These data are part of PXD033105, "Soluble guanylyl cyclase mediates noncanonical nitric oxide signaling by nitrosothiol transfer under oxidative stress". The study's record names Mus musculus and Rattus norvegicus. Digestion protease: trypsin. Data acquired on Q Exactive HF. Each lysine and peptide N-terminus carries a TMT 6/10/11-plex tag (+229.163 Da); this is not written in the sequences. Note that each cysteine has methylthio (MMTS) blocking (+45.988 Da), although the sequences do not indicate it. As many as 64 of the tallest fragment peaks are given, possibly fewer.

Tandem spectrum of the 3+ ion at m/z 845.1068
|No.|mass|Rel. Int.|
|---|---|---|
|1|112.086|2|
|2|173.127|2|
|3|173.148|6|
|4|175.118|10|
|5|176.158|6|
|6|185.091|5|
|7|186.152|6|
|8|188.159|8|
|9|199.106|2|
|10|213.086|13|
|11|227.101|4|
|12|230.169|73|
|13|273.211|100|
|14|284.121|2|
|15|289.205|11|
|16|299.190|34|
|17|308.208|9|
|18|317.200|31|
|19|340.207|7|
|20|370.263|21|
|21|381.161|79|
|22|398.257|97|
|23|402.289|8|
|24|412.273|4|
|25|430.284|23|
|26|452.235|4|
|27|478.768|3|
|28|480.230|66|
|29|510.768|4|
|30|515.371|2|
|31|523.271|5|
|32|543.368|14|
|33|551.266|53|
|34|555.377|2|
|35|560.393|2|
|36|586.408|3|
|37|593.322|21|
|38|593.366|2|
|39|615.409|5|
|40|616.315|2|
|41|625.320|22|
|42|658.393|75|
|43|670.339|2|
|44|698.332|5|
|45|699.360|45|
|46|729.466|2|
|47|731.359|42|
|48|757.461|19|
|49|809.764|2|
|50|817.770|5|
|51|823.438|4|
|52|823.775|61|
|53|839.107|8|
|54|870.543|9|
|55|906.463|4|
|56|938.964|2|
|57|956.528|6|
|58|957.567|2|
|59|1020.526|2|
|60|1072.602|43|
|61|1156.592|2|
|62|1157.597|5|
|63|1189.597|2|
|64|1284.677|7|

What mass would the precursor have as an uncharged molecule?
By the relation M = (m/z − 1.00728) × 3, M is 2532.299 Da.

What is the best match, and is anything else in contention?
SLLDVISDPDAGTPEDKM(ox)R
Certainty: 99%
Not ruled out: n/a

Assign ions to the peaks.
112.086 (immonium R-17), 175.118 (y1), 230.169 (intact tag), 284.121 (internal PDA), 289.205 (a1), 308.208 (y3-64^2), 317.200 (b1), 340.207 (y3^2), 402.289 (a2), 412.273 (b2-18), 430.284 (b2), 478.768 (y6-64^2), 510.768 (y6^2), 515.371 (a3), 543.368 (b3), 593.322 (y9-64^2), 615.409 (y3-64), 616.315 (y9-18^2), 625.320 (y9^2), 658.393 (b4), 699.360 (y11-64^2), 729.466 (a5), 731.359 (y11^2), 757.461 (b5), 823.775 (p-64^3), 839.107 (p-18^3), 870.543 (b6), 956.528 (y6-64), 957.567 (b7), 1020.526 (y6), 1072.602 (b8), 1284.677 (b10)

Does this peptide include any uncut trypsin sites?
1 left uncut: after K17.

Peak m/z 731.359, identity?
At m/z 731.359: y11^2, corresponding to the last 11 residues (PDAGTPEDKMR), charge 2+.